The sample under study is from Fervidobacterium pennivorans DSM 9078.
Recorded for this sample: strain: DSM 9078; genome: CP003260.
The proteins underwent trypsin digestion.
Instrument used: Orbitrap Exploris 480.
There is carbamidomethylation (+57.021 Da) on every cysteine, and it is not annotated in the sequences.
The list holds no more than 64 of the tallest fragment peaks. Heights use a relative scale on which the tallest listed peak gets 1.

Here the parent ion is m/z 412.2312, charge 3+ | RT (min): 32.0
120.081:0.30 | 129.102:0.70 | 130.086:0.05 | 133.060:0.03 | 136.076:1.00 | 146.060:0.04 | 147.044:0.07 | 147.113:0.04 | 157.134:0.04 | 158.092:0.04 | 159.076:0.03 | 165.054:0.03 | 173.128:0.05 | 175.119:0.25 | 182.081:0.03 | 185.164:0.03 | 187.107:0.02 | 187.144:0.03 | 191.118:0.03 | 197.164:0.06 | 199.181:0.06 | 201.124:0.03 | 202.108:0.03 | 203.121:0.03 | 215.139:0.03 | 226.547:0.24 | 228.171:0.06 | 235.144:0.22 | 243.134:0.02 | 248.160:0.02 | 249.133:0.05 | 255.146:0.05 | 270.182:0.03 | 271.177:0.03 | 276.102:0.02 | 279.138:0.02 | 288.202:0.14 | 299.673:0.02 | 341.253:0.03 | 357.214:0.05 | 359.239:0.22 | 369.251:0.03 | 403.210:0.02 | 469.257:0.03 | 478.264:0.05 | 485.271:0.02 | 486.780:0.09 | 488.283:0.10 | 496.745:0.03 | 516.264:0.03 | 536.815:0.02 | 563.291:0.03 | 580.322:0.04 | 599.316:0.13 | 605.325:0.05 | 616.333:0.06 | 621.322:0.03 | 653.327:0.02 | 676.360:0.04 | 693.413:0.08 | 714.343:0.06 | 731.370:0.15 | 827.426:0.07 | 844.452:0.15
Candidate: YVKIDQEAIR, 0.99
Elemental formula: C55H91N15O17; Theoretical neutral mass: 1233.6717 Da; Bond coverage: 8 of 9; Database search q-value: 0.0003; Observed mass: 1233.672 Da; Order not shown by the fragments: Y1-V2
Peaks accounted for: {"136.076": "imm. Y", "175.119": "y1", "359.239": "y3", "235.144": "a2", "844.452": "y7", "731.370": "y6", "288.202": "y2", "599.316": "y5-NH3", "488.283": "y4", "486.780": "y8++", "827.426": "y7-NH3", "616.333": "y5", "714.343": "y6-NH3", "228.171": "VK internal", "357.214": "KID internal", "478.264": "y8-NH3++", "158.092": "y1-NH3", "341.253": "VKI internal", "271.177": "y2-NH3", "485.271": "KIDQ internal", "299.673": "y5-H2O++"}